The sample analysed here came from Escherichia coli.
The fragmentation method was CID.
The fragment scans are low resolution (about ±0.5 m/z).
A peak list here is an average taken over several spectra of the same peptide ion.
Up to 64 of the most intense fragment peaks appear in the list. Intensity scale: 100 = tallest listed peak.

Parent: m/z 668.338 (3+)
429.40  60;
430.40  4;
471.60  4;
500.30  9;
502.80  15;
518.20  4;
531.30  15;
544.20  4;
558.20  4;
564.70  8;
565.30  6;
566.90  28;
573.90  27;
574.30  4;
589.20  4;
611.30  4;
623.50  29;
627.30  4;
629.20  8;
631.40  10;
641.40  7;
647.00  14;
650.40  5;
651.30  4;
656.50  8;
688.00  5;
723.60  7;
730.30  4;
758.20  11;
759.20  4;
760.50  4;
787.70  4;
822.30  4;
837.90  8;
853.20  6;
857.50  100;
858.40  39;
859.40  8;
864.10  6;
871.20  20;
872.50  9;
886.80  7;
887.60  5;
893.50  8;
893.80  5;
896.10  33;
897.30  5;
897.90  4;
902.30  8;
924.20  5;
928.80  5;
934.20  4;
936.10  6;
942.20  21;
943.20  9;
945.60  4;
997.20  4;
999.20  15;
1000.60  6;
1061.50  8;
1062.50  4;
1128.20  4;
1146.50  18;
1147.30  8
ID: LVTDEAELAGM(+15.99)PESALAAAK
Confidence: confident, 99%
Theoretical neutral mass: 2001.9929 Da; Bond coverage: 12 of 19; Order taken from the database: T3-E5, A15-K20
Fragment assignments: y9++ or b4+ 429.40, b10++ 500.30, y10++ 502.80, y11++ 531.30, y6+ 544.20, b5+ 558.20, y12++ 566.90, b11++ 573.90, b6-H2O+ 611.30, y13++ 623.50, b6+ 629.20, y7+ 631.40, y14++ 688.00, b7+ 758.20, b7+ isotope 759.20, y8+ 760.50, y9+ 857.50, y9+ isotope 858.40, b8+ 871.20, y18++ 896.10, b9+ 942.20, b9+ isotope 943.20, y19++ 945.60, b10+ 999.20, y11+ 1061.50, y11+ isotope 1062.50, b11+ 1146.50, b11+ isotope 1147.30